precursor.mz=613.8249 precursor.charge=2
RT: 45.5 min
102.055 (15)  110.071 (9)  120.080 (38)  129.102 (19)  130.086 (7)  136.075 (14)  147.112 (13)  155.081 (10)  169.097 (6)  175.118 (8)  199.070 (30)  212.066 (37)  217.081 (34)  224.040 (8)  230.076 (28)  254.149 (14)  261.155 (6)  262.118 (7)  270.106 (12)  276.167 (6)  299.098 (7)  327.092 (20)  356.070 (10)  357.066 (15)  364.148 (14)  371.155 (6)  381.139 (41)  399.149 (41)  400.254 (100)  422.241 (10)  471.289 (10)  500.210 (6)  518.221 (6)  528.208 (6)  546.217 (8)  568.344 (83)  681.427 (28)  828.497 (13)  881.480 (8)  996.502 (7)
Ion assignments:
ion	m/z
y1 +K	147.112
y4 +PGV	400.254
y5 +A	471.289
y6 +P	568.344
y7 +L	681.427
y8 +F	828.497
b3 +[Gln->pyro-Glu]-QAS	270.106
b4 +E	399.149
b5 +F	546.217
y1-18	129.102
y1-17	130.086
b4-18	381.139
b5-18	528.208
a2	155.081
a4	371.155
a5	518.221
internal PA	169.097
internal SE-18	199.070
internal SE	217.081
internal PGV	254.149
internal SEF	364.148
internal PAPGV	422.241
immonium E	102.055
immonium F	120.080
Rank 1: [Gln->pyro-Glu]-QASEFLPAPGVK - 99%
Elemental formula: C57H87N13O17
Calculated monoisotopic mass: 1225.6343 Da
Precursor error: +0.8 ppm
Explained intensity: 74%
Precursor neutral mass: 1225.635 Da
Stretches of unproven order: Q1-S3, P9-V11

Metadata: The protein sample was treated with trypsin for digestion. The instrument was Q Exactive HF.